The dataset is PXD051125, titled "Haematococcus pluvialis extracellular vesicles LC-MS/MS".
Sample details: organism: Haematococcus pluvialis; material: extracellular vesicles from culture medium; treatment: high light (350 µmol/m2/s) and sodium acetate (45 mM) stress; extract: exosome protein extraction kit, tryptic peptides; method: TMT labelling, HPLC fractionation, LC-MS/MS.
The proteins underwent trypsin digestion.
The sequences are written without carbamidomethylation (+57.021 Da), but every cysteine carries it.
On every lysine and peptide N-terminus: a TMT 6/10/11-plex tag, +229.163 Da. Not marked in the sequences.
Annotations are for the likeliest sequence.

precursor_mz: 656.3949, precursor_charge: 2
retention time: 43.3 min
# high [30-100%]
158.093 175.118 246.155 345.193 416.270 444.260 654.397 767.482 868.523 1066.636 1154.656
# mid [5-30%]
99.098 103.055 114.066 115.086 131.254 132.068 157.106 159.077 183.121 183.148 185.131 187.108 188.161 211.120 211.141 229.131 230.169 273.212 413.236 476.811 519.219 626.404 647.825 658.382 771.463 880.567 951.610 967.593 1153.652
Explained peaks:
  175.118 y1
  246.155 y2
  868.523 y8
  416.270 a2
  1066.636 b8
  444.260 b2
  345.193 b1
  158.093 y1-NH3
  767.482 b5
  654.397 b4
  658.382 y6
  967.593 y9
  880.567 b6
  183.148 int(PI-CO)
  626.404 a4
  211.141 int(PI)
  229.131 y2-NH3
  230.169 cleaved tag
  951.610 b7
  157.106 y1-H2O
  413.236 int(LLAD)
  771.463 y7
Likeliest peptide: DVPILLADAR
Match confidence: 99%
Other possibilities: none close
Modifications: only the fixed ones; Chemical formula: C56[13C]4H103N14[15N]O17; Calculated mass: 1310.7761 Da; Error: -0.6 ppm; Matched intensity: 78%; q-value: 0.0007; Protein: Golgi SNAP receptor complex member 1-2 (HaLaN_18005, A0A699ZQZ5); Precursor neutral mass: 1310.775 Da